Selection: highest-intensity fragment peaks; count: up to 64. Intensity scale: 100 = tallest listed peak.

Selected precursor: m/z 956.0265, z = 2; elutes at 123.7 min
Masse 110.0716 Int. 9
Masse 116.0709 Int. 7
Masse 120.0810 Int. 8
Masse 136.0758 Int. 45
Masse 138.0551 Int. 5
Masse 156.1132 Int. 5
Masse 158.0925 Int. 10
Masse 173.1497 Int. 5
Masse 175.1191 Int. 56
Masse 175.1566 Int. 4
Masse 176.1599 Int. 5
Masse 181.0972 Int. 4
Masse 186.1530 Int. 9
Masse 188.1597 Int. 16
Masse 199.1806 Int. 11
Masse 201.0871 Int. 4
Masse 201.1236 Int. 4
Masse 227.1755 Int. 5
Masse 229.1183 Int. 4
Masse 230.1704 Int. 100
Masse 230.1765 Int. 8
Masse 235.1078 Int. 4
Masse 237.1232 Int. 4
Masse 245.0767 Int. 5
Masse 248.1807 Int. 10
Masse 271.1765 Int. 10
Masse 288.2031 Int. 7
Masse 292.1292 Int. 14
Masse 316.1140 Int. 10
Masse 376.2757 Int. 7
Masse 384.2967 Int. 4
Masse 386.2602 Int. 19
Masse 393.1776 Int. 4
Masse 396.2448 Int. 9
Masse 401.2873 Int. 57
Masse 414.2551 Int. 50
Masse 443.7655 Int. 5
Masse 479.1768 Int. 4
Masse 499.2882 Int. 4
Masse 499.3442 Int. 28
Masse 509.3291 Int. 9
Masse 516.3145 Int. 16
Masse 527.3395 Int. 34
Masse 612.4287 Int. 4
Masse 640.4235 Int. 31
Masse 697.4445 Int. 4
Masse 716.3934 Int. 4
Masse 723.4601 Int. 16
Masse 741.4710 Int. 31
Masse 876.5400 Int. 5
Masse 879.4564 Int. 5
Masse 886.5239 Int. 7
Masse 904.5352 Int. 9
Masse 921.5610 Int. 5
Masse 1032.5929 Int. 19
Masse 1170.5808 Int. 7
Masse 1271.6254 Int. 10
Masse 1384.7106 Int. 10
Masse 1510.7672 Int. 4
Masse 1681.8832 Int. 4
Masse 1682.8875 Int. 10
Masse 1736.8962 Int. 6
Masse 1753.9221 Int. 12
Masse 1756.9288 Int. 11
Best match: [TMT6plex]-PSILTYQYAEDLIR
Assignment confidence: 99%
Next best: none
Modifications: a TMT 6/10/11-plex tag on the N-terminus | Monoisotopic mass: 1910.0352 Da | Mass error: +1.7 ppm | Cleavages seen: 11 of 13 | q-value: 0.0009 | Protein: Haloacid dehalogenase-like hydrolase domain-containing 5 (HDHD5, Q9BXW7) | Taxon: Homo sapiens | Measured neutral mass: 1910.038 Da
Peak annotations:
Masse 110.0716 Int. 9 <?>
Masse 116.0709 Int. 7 <?>
Masse 120.0810 Int. 8 <?>
Masse 136.0758 Int. 45 <Imm-Y>
Masse 138.0551 Int. 5 <?>
Masse 156.1132 Int. 5 <?>
Masse 158.0925 Int. 10 <y1-NH3>
Masse 173.1497 Int. 5 <?>
Masse 175.1191 Int. 56 <y1>
Masse 175.1566 Int. 4 <?>
Masse 176.1599 Int. 5 <?>
Masse 181.0972 Int. 4 <?>
Masse 186.1530 Int. 9 <?>
Masse 188.1597 Int. 16 <?>
Masse 199.1806 Int. 11 <int. IL-CO>
Masse 201.0871 Int. 4 <int. AE>
Masse 201.1236 Int. 4 <int. SI>
Masse 227.1755 Int. 5 <int. IL>
Masse 229.1183 Int. 4 <int. DL>
Masse 230.1704 Int. 100 <whole tag>
Masse 230.1765 Int. 8 <?>
Masse 235.1078 Int. 4 <int. YA>
Masse 237.1232 Int. 4 <?>
Masse 245.0767 Int. 5 <int. ED>
Masse 248.1807 Int. 10 <?>
Masse 271.1765 Int. 10 <y2-NH3>
Masse 288.2031 Int. 7 <y2>
Masse 292.1292 Int. 14 <int. YQ>
Masse 316.1140 Int. 10 <int. AED>
Masse 376.2757 Int. 7 <?>
Masse 384.2967 Int. 4 <?>
Masse 386.2602 Int. 19 <a2>
Masse 393.1776 Int. 4 <int. TYQ>
Masse 396.2448 Int. 9 <b2-H2O>
Masse 401.2873 Int. 57 <y3>
Masse 414.2551 Int. 50 <b2>
Masse 443.7655 Int. 5 <?>
Masse 479.1768 Int. 4 <int. YAED>
Masse 499.2882 Int. 4 <y4-NH3>
Masse 499.3442 Int. 28 <a3>
Masse 509.3291 Int. 9 <b3-H2O>
Masse 516.3145 Int. 16 <y4>
Masse 527.3395 Int. 34 <b3>
Masse 612.4287 Int. 4 <a4>
Masse 640.4235 Int. 31 <b4>
Masse 697.4445 Int. 4 <?>
Masse 716.3934 Int. 4 <y6>
Masse 723.4601 Int. 16 <b5-H2O>
Masse 741.4710 Int. 31 <b5>
Masse 876.5400 Int. 5 <a6>
Masse 879.4564 Int. 5 <y7>
Masse 886.5239 Int. 7 <b6-H2O>
Masse 904.5352 Int. 9 <b6>
Masse 921.5610 Int. 5 <?>
Masse 1032.5929 Int. 19 <b7>
Masse 1170.5808 Int. 7 <y9>
Masse 1271.6254 Int. 10 <y10>
Masse 1384.7106 Int. 10 <y11>
Masse 1510.7672 Int. 4 <b11>
Masse 1681.8832 Int. 4 <?>
Masse 1682.8875 Int. 10 <?>
Masse 1736.8962 Int. 6 <?>
Masse 1753.9221 Int. 12 <?>
Masse 1756.9288 Int. 11 <?>

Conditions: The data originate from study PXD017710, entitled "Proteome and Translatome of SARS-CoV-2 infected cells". Taxon: Homo sapiens. Conditions of this sample: run type: fraction series; material: cells; fraction: 5. The enzyme used for digestion was trypsin. Recorded with HCD fragmentation (instrument: Q Exactive HF).